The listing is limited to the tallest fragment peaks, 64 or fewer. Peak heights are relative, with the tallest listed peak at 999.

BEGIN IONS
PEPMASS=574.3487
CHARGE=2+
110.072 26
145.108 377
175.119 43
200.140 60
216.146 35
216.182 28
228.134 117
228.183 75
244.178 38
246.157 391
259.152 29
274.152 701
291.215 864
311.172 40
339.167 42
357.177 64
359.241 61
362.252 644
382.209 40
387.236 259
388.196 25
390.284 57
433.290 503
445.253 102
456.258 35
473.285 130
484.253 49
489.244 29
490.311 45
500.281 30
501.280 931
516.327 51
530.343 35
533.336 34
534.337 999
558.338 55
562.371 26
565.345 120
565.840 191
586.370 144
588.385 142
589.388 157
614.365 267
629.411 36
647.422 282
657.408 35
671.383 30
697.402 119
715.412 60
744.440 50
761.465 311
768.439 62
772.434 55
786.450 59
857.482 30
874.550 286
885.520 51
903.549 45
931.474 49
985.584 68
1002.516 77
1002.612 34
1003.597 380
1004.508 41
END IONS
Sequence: (+144.10)-ELNITAAK(+144.10)
Reliability: firm
Molecular formula: C45[13C]6H90N12[15N]2O15
Precursor error: -2.1 ppm
Bonds covered: 7 of 7
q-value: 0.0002
Protein: Small ribosomal subunit protein eS7 (Rps7, P62082)
Residues: 42-49
Measured neutral mass: 1146.683 Da
Residues the ladder does not order: none
Assignments: 291.215 is y1 | 362.252 is y2 | 433.290 is y3 | 534.337 is y4 | 647.422 is y5 | 761.465 is y6 | 874.550 is y7 | 274.152 is b1 | 387.236 is b2 | 501.280 is b3 | 614.365 is b4 | 715.412 is b5 | 786.450 is b6 | 857.482 is b7 | 516.327 is y4-H2O | 629.411 is y5-H2O | 744.440 is y6-NH3 | 484.253 is b3-NH3 | 697.402 is b5-H2O | 768.439 is b6-H2O | 246.157 is a1 | 359.241 is a2 | 473.285 is a3 | 586.370 is a4 | 565.345 is parent-H2O 2+ | 565.840 is parent-NH3 2+ | 200.140 is int. LN-CO | 228.134 is int. LN | 145.108 is intact tag

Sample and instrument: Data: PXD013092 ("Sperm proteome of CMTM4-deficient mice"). Organism: Mus musculus. The sample: material: sperm; itraq mix: Cmtm4 knockout and wild type. Protein digestion was performed with trypsin. Measurements were performed with Q Exactive as the instrument.